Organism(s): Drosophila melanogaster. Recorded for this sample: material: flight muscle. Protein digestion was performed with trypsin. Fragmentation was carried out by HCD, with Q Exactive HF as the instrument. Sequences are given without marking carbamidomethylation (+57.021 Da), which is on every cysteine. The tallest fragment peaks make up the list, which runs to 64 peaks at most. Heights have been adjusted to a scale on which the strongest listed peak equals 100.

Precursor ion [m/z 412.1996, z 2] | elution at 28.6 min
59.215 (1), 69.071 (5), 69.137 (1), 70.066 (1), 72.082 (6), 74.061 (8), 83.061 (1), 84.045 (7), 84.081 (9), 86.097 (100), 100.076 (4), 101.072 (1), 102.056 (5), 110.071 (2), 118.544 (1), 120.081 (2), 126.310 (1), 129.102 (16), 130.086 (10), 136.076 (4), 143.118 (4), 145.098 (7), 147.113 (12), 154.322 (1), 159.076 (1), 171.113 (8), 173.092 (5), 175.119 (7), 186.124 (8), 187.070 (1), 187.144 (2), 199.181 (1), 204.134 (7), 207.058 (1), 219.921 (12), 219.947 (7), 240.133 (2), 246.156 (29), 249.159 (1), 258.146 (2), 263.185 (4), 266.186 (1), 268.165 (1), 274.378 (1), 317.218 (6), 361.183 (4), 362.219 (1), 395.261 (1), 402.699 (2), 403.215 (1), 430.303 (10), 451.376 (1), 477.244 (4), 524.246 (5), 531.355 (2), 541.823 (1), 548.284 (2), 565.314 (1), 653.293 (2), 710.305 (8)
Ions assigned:
mz,ion
175.119,y1 +R
246.156,y2 +A
361.183,y3 +D
524.246,y4 +Y
653.293,y5 +E
710.305,y6 +G
171.113,b2 +IG
143.118,a2
159.076,int(GE-CO)
187.070,int(GE)
84.045,imm. E-H2O
86.097,imm. L/I
102.056,imm. E
136.076,imm. Y
Potential peptides:
1. IGEYDAR: very high
Modifications: none
Molecular formula: C35H54N10O13
Calculated monoisotopic mass: 822.3872 Da
Cleavages seen: 6 of 6
Neutral mass: 822.385 Da
Stretches of unproven order: none